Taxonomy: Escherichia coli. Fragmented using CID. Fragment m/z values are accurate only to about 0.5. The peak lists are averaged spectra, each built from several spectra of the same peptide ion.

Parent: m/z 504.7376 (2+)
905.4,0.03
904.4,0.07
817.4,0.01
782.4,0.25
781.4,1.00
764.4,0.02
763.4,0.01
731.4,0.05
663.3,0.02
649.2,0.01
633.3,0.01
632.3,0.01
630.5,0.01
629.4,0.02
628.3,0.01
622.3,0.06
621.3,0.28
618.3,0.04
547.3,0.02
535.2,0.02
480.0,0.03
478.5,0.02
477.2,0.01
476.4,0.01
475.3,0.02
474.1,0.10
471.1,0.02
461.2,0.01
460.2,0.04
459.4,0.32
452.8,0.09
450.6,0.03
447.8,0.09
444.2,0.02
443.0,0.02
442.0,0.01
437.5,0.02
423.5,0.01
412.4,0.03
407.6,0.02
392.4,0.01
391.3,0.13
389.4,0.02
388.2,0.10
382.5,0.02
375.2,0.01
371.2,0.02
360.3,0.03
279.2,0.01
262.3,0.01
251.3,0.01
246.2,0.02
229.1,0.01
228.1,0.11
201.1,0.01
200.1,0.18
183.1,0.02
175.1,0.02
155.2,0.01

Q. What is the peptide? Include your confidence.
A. NIC[+57.0215]FNNAR (0.99)

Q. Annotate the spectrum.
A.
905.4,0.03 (?)
904.4,0.07 (?)
817.4,0.01 (?)
782.4,0.25 (y6 isotope)
781.4,1.00 (y6)
764.4,0.02 (y6-NH3)
763.4,0.01 (?)
731.4,0.05 (?)
663.3,0.02 (?)
649.2,0.01 (?)
633.3,0.01 (?)
632.3,0.01 (?)
630.5,0.01 (?)
629.4,0.02 (?)
628.3,0.01 (?)
622.3,0.06 (y5 isotope)
621.3,0.28 (y5)
618.3,0.04 (?)
547.3,0.02 (?)
535.2,0.02 (?)
480.0,0.03 (?)
478.5,0.02 (?)
477.2,0.01 (?)
476.4,0.01 (?)
475.3,0.02 (y4 isotope)
474.1,0.10 (y4)
471.1,0.02 (?)
461.2,0.01 (?)
460.2,0.04 (?)
459.4,0.32 (?)
452.8,0.09 (?)
450.6,0.03 (?)
447.8,0.09 (y7²⁺)
444.2,0.02 (?)
443.0,0.02 (?)
442.0,0.01 (?)
437.5,0.02 (?)
423.5,0.01 (?)
412.4,0.03 (?)
407.6,0.02 (?)
392.4,0.01 (?)
391.3,0.13 (y6²⁺)
389.4,0.02 (b3 isotope)
388.2,0.10 (b3)
382.5,0.02 (?)
375.2,0.01 (?)
371.2,0.02 (?)
360.3,0.03 (y3)
279.2,0.01 (?)
262.3,0.01 (?)
251.3,0.01 (?)
246.2,0.02 (?)
229.1,0.01 (?)
228.1,0.11 (b2)
201.1,0.01 (?)
200.1,0.18 (a2)
183.1,0.02 (?)
175.1,0.02 (?)
155.2,0.01 (?)